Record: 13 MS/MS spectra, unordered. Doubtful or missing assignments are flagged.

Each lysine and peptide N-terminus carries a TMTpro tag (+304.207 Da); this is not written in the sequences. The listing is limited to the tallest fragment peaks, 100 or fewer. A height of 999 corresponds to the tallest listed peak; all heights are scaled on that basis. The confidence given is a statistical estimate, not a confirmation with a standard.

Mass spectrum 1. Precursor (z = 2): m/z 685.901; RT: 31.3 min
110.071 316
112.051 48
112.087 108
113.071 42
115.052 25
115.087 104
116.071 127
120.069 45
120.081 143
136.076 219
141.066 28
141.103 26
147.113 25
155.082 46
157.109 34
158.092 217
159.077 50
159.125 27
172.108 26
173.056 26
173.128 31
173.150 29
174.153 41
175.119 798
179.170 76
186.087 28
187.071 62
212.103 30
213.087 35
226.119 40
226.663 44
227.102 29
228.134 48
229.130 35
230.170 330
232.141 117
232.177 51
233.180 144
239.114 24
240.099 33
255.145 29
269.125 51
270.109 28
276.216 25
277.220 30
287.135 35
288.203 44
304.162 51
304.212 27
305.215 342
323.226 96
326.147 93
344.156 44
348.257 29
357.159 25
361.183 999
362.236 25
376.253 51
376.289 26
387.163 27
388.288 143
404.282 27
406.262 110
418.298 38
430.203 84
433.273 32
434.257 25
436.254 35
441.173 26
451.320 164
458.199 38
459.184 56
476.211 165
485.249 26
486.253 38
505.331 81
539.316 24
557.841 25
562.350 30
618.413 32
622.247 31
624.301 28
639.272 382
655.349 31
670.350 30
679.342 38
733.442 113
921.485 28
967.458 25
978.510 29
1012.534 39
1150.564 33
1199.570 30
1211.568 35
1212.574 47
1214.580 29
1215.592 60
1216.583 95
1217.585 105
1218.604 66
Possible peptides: not identified

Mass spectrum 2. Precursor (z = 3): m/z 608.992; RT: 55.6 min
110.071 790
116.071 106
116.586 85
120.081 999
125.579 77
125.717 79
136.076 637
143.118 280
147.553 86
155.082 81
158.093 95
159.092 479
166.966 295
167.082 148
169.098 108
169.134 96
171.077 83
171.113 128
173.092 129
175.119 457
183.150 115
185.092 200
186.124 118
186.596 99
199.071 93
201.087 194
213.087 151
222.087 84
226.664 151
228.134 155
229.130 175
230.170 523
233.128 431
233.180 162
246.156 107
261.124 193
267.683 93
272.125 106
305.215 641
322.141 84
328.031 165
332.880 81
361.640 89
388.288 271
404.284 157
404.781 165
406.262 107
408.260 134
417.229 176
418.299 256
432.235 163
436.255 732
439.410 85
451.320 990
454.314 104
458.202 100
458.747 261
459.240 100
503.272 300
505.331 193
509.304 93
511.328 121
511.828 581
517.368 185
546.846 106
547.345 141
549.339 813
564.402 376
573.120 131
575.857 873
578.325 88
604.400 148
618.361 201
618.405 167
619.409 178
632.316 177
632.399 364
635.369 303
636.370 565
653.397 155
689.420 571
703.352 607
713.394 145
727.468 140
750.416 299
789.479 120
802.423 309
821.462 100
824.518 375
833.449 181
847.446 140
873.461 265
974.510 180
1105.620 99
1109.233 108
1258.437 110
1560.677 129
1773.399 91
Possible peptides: no peptide assigned

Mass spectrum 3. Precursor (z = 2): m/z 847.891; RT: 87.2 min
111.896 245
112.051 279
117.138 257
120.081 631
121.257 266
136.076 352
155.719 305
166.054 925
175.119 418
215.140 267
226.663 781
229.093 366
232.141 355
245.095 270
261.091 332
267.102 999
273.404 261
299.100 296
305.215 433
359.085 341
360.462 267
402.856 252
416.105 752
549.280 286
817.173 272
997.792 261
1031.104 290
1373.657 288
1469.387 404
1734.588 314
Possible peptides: no reliable match

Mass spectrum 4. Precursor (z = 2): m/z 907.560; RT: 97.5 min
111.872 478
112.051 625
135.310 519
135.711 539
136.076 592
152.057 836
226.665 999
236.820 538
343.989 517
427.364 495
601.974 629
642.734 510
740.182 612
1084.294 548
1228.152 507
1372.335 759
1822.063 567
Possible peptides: none found

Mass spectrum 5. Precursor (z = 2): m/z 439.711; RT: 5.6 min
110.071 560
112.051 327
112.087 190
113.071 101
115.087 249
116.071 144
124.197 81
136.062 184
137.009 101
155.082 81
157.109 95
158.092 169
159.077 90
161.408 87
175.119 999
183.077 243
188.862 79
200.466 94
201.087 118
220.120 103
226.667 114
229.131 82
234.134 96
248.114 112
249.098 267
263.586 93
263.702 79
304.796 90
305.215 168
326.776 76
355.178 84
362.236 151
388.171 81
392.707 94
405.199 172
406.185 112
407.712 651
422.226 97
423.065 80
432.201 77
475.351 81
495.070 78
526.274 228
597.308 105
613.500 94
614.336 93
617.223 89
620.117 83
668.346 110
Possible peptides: unidentified

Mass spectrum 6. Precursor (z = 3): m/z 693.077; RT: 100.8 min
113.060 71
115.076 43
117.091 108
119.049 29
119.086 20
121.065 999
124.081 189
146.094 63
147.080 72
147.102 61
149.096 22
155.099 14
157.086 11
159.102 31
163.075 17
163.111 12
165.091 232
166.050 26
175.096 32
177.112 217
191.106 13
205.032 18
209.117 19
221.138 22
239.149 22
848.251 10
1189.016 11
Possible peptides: no confident match

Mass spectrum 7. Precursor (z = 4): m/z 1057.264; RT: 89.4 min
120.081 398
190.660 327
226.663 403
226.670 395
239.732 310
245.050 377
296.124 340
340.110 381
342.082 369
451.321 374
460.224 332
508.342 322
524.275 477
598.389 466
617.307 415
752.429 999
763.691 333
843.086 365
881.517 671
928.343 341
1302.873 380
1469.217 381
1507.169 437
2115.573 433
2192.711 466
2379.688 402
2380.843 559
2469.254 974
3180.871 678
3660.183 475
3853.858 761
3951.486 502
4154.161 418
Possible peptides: unassigned

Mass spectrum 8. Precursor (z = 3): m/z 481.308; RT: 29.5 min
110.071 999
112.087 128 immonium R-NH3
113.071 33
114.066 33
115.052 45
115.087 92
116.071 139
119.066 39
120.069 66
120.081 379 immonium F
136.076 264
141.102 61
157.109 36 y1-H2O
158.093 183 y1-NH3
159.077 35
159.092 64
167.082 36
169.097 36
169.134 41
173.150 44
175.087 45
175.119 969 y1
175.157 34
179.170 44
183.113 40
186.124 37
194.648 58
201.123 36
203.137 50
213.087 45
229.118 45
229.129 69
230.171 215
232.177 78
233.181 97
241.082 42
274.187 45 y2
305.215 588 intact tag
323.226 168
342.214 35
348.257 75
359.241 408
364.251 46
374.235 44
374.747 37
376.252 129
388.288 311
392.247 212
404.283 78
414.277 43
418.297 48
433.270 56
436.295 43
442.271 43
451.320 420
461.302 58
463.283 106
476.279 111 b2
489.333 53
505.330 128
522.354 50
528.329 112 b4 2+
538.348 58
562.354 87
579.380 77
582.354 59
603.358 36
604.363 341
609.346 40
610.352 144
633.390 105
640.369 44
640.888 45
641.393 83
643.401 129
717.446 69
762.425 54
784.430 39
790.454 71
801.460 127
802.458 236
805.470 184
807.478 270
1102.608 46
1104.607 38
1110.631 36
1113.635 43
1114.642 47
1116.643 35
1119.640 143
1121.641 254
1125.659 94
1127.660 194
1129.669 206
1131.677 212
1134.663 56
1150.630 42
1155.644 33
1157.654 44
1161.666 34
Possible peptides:
* GNFKLVR (prob. 0.50)

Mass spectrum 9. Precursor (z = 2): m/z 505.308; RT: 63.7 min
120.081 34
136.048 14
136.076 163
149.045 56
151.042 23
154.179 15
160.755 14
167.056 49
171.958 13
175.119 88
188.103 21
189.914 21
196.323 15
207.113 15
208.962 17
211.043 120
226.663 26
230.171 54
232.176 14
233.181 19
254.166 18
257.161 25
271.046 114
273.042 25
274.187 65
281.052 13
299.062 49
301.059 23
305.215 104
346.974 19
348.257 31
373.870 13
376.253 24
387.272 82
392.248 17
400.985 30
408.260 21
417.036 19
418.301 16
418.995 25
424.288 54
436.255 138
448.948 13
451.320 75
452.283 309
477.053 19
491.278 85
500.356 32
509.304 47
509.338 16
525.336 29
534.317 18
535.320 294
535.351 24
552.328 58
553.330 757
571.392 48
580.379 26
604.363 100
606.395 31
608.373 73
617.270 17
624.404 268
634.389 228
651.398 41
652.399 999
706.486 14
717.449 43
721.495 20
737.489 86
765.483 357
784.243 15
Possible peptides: not identified

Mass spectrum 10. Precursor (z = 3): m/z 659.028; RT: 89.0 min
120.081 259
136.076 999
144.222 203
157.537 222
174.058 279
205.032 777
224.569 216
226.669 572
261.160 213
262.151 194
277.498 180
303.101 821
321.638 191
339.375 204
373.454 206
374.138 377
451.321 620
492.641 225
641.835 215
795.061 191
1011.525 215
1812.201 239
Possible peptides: no reliable match

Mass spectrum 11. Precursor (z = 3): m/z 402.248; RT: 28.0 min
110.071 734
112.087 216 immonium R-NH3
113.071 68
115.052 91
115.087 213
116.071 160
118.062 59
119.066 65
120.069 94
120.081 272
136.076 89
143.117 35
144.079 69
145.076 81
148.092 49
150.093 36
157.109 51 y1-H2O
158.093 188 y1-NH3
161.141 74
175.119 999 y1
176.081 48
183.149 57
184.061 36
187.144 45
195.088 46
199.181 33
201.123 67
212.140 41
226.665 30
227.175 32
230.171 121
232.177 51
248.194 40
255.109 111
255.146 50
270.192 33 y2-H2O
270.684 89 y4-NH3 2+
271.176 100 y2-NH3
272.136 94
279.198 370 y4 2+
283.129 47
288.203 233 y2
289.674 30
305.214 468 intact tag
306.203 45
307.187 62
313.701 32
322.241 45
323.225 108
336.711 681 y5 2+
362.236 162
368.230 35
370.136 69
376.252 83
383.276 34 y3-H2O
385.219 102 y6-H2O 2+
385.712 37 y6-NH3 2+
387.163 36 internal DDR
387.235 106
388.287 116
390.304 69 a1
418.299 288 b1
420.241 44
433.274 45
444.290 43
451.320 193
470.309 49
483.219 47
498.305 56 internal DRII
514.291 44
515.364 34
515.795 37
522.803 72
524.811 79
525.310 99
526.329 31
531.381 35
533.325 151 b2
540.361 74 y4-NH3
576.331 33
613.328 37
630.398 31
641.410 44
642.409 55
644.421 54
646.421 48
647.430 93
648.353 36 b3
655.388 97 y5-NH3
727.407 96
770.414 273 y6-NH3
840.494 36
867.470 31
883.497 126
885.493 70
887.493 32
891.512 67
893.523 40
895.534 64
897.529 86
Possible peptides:
* LDDRIIR (prob. 0.75)

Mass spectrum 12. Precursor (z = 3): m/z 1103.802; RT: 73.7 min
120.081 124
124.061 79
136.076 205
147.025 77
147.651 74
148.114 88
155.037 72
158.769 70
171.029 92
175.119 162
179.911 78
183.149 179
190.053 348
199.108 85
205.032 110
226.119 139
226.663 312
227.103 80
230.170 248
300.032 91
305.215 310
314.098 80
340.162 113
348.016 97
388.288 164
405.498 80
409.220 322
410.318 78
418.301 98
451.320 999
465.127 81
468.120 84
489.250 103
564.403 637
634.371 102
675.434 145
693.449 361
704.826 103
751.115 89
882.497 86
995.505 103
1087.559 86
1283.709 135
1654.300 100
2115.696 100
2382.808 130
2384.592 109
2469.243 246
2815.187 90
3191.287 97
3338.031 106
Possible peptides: not identified

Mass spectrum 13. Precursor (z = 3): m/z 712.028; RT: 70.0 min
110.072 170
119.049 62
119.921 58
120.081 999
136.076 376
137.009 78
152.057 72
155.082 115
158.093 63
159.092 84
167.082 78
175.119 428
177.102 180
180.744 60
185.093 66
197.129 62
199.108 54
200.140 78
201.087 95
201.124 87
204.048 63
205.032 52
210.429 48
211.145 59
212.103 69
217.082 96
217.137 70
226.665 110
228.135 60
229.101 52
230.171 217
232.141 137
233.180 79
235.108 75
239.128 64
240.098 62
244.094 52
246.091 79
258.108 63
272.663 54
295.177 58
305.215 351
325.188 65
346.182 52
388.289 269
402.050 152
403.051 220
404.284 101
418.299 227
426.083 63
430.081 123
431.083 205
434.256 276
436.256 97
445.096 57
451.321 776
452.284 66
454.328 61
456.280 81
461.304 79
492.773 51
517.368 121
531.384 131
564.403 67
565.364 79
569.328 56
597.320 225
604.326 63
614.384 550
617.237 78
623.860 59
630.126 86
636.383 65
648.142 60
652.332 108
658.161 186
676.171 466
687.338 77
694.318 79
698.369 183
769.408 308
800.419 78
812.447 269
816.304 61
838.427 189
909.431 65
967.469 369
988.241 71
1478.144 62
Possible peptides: unknown

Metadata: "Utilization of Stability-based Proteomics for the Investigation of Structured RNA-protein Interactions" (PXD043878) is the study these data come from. The sample comes from Homo sapiens. LNCaP nuclear lysates treated with RNA ligands; SPROX, TPP or triple helix pulldown; iFASP digestion, TMT 16-plex labelling, offline C18 cleanup; LC-MS/MS on Orbitrap Exploris 480. Experimental condition: strain: LNCaP; material: nuclear lysate. Protein cleavage by trypsin. Measured on Orbitrap Exploris 480 (HCD).